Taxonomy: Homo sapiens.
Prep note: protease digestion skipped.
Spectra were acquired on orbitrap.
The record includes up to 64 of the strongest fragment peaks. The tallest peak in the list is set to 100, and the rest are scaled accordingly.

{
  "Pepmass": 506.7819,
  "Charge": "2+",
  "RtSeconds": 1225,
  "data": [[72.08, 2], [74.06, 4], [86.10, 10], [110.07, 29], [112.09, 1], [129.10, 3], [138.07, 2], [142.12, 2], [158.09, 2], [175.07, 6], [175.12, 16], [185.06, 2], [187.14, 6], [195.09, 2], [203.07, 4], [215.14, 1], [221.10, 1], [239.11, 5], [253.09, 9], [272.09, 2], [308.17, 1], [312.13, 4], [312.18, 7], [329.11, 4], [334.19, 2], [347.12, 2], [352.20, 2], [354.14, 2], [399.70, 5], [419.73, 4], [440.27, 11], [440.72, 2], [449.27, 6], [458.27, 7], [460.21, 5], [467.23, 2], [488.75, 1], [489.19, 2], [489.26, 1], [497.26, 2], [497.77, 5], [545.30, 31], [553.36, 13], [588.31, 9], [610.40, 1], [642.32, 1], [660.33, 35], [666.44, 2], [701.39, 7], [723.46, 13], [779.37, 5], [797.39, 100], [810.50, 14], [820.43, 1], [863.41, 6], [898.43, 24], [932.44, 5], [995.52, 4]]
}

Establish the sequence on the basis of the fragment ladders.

The neutral mass of the precursor (m/z 506.7819, 2+) is 1011.549 Da.

With water plus a proton (19.018) as the starting point, the y ladder from the C-terminus reads:
y1 175.12: +156.10 = R
y2 312.18: +137.06 = H
y3 440.27: +128.09 = K
y4 553.36: +113.09 = L/I
y5 666.44: +113.08 = L/I
y6 723.46: +57.02 = G
y7 810.50: +87.04 = S
What is left from the last y ion to MH+: 202.06 = tentatively D + S, order unknown

b series, N-terminal residue first, counted from a proton (1.007):
b2 203.07: +202.06 = tentatively A + M, or C + V, or D + S, order unknown
b4 347.12: +144.05 = tentatively G + S, order unknown
b5 460.21: +113.09 = L/I
b7 701.39: +241.18 = tentatively K + L/I, order unknown
Final b -> MH+ less water: 293.16 = tentatively H + R, order unknown

The steps fix {202.06}SGLLKHR, where a mass stands for residues that they leave open. Any L could be I.

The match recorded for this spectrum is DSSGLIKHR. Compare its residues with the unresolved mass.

202.06: DS, 202.059 by calculation
The whole peptide comes to 1011.546 Da, against 1011.549 measured.

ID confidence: 99%
Peak annotations:
- 86.10: imm L/I
- 110.07: imm H
- 112.09: imm R-NH3
- 158.09: y1-NH3
- 175.07: a2
- 175.12: y1
- 185.06: b2-H2O
- 203.07: b2
- 272.09: b3-H2O
- 312.18: y2
- 329.11: b4-H2O
- 347.12: b4
- 419.73: b8(2+)
- 440.27: y3
- 449.27: y8(2+)
- 460.21: b5
- 497.77: precursor-H2O(2+)
- 553.36: y4
- 666.44: y5
- 701.39: b7
- 723.46: y6
- 810.50: y7
- 820.43: b8-H2O